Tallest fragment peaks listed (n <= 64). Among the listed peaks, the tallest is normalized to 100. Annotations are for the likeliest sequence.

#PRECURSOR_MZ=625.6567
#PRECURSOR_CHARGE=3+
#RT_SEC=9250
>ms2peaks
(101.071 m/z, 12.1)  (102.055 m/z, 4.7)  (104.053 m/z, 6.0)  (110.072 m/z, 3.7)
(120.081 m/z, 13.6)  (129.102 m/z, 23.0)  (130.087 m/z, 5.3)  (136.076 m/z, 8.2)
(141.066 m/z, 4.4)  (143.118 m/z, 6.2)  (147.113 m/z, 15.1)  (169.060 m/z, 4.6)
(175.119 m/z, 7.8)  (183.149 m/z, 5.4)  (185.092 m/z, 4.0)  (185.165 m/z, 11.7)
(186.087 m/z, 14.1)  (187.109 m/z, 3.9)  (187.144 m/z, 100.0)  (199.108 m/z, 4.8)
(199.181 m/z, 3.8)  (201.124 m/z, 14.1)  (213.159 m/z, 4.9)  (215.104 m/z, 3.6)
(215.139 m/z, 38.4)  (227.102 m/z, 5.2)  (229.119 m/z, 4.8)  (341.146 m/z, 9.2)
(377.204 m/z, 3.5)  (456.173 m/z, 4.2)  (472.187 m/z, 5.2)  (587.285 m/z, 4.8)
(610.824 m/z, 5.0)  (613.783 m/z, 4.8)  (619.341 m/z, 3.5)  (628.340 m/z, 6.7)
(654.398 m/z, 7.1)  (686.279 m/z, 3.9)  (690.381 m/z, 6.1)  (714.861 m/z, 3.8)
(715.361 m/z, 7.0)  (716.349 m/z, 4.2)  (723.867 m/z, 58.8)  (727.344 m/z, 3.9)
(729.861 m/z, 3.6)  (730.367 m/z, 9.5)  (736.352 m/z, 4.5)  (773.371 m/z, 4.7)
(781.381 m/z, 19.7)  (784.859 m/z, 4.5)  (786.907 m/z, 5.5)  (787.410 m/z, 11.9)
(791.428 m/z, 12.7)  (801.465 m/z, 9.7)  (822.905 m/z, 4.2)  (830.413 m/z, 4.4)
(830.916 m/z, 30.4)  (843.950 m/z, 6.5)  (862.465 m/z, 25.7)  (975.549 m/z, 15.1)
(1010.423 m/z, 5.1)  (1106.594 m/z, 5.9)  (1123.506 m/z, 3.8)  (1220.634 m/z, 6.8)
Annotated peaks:
- imm E, 102.055
- imm M, 104.053
- y1-H2O, 129.102
- y1-NH3, 130.087
- y1, 147.113
- int(LV-CO), 185.165
- int(AN), 186.087
- int(VD-CO), 187.109
- a2, 187.144
- int(PE-CO), 199.108
- int(LV), 213.159
- int(VD), 215.104
- b2, 215.139
- int(PE), 227.102
- int(PEN), 341.146
- y3, 377.204
- int(DPEN), 456.173
- int(PENM), 472.187
- y11 2+, 610.824
- y5, 619.341
- y6, 690.381
- y13-H2O 2+, 714.861
- y13-NH3 2+, 715.361
- y13 2+, 723.867
- y14 2+, 781.381
- y7, 791.428
- y15 2+, 830.916
- y8, 862.465
- y9, 975.549
- y10, 1106.594
- y11, 1220.634
Leading candidate: TLVDPENMLATANKTEK (prob. 99%)
Chemical formula: C79H135N21O29S | Monoisotopic mass: 1873.9455 Da | Protein: Serine/threonine-protein phosphatase 4 regulatory subunit 3A (PPP4R3A, Q6IN85) | Neutral mass: 1873.948 Da

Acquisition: Sample species: Homo sapiens. The spectra were recorded with HCD fragmentation.